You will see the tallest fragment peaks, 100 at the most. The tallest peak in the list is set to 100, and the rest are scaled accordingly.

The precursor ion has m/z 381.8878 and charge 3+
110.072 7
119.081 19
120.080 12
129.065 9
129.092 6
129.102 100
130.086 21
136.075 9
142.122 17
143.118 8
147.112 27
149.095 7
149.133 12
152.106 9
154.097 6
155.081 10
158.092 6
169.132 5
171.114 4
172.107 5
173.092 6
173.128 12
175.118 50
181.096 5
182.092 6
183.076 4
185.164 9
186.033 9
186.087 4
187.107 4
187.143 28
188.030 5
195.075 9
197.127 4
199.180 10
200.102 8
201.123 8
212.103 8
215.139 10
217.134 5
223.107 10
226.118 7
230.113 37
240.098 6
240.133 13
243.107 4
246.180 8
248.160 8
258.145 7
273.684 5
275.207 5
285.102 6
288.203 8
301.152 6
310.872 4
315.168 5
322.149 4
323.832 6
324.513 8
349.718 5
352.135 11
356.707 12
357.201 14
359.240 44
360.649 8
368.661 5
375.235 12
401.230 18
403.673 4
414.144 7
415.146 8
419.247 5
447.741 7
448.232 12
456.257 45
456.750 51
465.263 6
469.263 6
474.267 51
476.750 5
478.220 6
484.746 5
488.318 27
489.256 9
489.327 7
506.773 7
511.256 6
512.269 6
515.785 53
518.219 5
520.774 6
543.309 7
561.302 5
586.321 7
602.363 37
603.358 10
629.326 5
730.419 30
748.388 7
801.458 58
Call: LTQAQKDALR
Probability: 99%
Chemical formula: C48H86N16O16
Calculated mass: 1142.6408 Da
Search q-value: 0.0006
Neutral mass: 1142.642 Da
Residues whose order the peaks leave open: none
Annotated peaks: 158.092 -> y1-NH3 | 172.107 -> int. QA-CO | 175.118 -> y1 | 187.143 -> a2 | 197.127 -> b2-H2O | 200.102 -> int. QA | 212.103 -> int. TQ-H2O | 215.139 -> b2 | 230.113 -> int. TQ | 288.203 -> y2 | 301.152 -> int. TQA | 315.168 -> int. KDA | 356.707 -> y6-H2O++ | 357.201 -> y6-NH3++ | 359.240 -> y3 | 401.230 -> y7++ | 456.257 -> y4-H2O | 456.750 -> y8-NH3++ | 465.263 -> y8++ | 474.267 -> y4 | 515.785 -> y9++ | 602.363 -> y5 | 730.419 -> y6 | 801.458 -> y7

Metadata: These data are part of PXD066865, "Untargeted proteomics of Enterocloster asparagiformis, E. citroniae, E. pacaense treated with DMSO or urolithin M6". Experimental condition: material: cell lysate; treatment: vehicle (DMSO); time: 4 h. The proteins underwent trypsin digestion. Mass spectrometer: Orbitrap Fusion.